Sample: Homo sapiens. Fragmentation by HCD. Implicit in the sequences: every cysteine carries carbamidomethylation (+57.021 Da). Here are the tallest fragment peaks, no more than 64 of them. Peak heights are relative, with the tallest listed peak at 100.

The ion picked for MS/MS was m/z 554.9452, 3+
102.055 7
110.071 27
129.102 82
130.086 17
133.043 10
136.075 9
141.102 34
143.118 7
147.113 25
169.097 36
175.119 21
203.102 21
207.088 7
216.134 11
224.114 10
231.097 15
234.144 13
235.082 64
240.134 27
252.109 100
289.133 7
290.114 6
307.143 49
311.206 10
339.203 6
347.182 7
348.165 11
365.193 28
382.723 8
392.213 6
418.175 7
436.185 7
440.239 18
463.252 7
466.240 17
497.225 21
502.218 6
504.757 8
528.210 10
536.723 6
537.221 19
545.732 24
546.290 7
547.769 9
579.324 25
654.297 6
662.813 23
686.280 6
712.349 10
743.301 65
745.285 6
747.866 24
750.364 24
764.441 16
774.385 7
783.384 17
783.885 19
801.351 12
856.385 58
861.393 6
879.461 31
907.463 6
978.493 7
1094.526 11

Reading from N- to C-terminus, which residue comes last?
Lysine, K.

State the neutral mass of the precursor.
The neutral mass is 1661.814 Da, from (m/z − 1.00728) × 3.

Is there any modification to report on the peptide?
Negative.

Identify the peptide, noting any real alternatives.
PAAVTESKEGTEASASK (firm, 99%)

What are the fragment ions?
147.113: y1, 234.144: y2, 392.213: y4, 463.252: y5, 750.364: y8, 1094.526: y11, 547.769: y11^2, 662.813: y13^2, 712.349: y14^2, 747.866: y15^2, 783.384: y16^2, 169.097: b2, 240.134: b3, 339.203: b4, 129.102: y1-H2O, 130.086: y1-NH3, 216.134: y2-H2O, 861.393: y9-H2O, 654.297: y13-NH3^2, 774.385: y16-H2O^2, 141.102: a2, 311.206: a4, 102.055: imm(E), 783.885: y16^2+i
Probable second peptide in the scan: TEDGKIYQR (2+, m/z 555.28): 175.119: y1, 231.097: b2, 466.240: y3, 579.324: y4, 764.441: y6, 879.461: y7